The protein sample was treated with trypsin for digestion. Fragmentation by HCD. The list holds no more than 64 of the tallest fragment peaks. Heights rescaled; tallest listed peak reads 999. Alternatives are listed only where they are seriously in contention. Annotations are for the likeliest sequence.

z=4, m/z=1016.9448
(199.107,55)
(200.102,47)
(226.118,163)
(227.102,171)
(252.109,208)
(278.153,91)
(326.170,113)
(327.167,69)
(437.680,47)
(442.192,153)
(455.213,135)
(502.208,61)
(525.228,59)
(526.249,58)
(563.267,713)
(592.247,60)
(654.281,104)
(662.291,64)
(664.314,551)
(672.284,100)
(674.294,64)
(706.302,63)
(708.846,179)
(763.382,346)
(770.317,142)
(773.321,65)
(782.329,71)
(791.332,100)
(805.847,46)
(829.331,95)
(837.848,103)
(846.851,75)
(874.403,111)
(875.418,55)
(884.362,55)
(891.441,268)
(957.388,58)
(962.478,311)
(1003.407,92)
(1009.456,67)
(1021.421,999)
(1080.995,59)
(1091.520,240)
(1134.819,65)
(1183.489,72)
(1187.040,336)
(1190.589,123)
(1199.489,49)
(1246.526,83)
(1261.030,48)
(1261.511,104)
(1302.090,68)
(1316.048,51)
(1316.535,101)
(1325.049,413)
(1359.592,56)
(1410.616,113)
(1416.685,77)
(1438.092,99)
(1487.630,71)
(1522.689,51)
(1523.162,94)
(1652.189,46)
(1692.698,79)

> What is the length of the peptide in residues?
A total of 36 residues.

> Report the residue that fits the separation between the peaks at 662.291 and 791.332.
The step is 129.041; glutamate (E) has residue mass 129.043 and matches it.

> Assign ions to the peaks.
{"y2 +MK": 278.153, "y5 +PGM": 563.267, "y6 +T": 664.314, "y7 +V": 763.382, "y8 +Q": 891.441, "y9 +A": 962.478, "y10 +E": 1091.520, "y11 +V": 1190.589, "y13 +PE": 1416.685, "y13²⁺": 708.846, "y19²⁺": 1080.995, "y21²⁺ +PN[Deamidated]": 1187.040, "y23²⁺ +TE": 1302.090, "y24²⁺ +D": 1359.592, "b2 +HN": 252.109, "b6": 662.291, "b7 +E": 791.332, "b9 +TE": 1021.421, "b11 +PQ": 1246.526, "b12²⁺ +T": 674.294, "b14²⁺ +DT": 782.329, "b15 +E": 1692.698, "b15²⁺": 846.851, "b23²⁺": 1325.049, "b25²⁺ +PE": 1438.092, "b26²⁺ +V": 1487.630, "b7-H2O": 773.321, "b9-H2O": 1003.407, "b9-H2O²⁺": 502.208, "b15-H2O²⁺": 837.848, "b23-H2O²⁺": 1316.048, "b23-NH3²⁺": 1316.535, "TP internal": 199.107, "AQ internal": 200.102, "PQ internal": 226.118, "EP internal": 227.102, "PEV internal": 326.170, "PQT internal": 327.167, "PQTD internal": 442.192, "PEVE internal": 455.213, "PEVEA internal": 526.249, "PQTDTE internal": 672.284}

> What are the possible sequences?
1) HNPPSEETEPQTDTEPN[Deamidated]ERSEDQPEVEAQVTPGMMK (95%)